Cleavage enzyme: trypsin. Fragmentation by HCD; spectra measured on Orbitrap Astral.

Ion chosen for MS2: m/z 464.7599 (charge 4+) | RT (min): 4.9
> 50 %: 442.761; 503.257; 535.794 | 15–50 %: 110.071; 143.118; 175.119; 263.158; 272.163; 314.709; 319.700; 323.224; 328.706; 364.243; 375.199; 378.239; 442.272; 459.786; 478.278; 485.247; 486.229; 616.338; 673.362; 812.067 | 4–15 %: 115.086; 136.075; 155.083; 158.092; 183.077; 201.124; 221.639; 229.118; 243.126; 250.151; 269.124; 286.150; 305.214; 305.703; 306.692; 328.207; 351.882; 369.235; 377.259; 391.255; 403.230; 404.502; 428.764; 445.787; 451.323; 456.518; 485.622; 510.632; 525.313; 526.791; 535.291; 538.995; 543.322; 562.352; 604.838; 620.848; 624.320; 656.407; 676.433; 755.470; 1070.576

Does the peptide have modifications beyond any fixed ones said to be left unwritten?
Yes, the peptide has a TMTpro tag on the N-terminus.

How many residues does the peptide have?
The peptide has 14 residues.

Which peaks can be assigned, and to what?
110.071 (Imm-H), 158.092 (y1-NH3), 175.119 (y1), 201.124 (internal-VE-CO), 221.639 (b1^2), 229.118 (internal-VE), 243.126 (y4-H2O^2), 263.158 (b2-H2O^2), 272.163 (b2^2), 286.150 (y2-H2O), 305.214 (intact tag), 319.700 (b3-H2O^2), 328.706 (b3^2), 369.235 (b4-H2O^2), 375.199 (y3), 378.239 (b4^2), 442.272 (b1), 442.761 (b5^2), 478.278 (b6^2), 485.247 (y4-H2O), 486.229 (y4-NH3), 503.257 (y4), 525.313 (b2-H2O), 526.791 (b7-H2O^2), 535.794 (b7^2), 543.322 (b2), 616.338 (y5), 620.848 (b9^2), 656.407 (b3), 673.362 (y6), 755.470 (b4), 1070.576 (b7)

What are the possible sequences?
[TMTpro]-HTLVEADIGIQAER (prob. 99%)

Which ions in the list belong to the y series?
y1, y3, y4, y5 and y6.